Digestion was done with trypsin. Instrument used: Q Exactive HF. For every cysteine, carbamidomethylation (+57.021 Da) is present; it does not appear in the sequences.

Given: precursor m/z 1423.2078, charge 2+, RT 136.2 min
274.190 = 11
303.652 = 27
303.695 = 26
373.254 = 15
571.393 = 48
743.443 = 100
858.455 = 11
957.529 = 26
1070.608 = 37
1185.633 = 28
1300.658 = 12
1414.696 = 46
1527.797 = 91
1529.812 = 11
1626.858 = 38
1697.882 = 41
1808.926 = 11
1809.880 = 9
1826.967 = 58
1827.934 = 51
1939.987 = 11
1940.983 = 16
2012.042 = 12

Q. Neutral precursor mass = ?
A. Subtract 1.00728 from the m/z and multiply the result by 2: 2844.401 Da.

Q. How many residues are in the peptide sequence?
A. Residue count: 26.

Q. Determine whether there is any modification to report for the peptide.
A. No modifications to list.

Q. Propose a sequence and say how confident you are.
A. VFNSEEEAIEAVLNDDIVDGDVVVVR (confidence 0.99)

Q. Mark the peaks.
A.
274.19 y2
373.25 y3
571.39 y5
743.44 y7
858.46 y8
957.53 y9
1070.61 y10
1185.63 y11
1300.66 y12
1414.70 y13
1527.80 y14
1626.86 y15
1697.88 y16
1826.97 y17
1939.99 y18
1808.93 y17-H2O
1809.88 y17-NH3
1940.98 y18 isotope

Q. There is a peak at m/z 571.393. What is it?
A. mz=571.393; ion=y5; description=the last 5 residues (VVVVR), charge 1+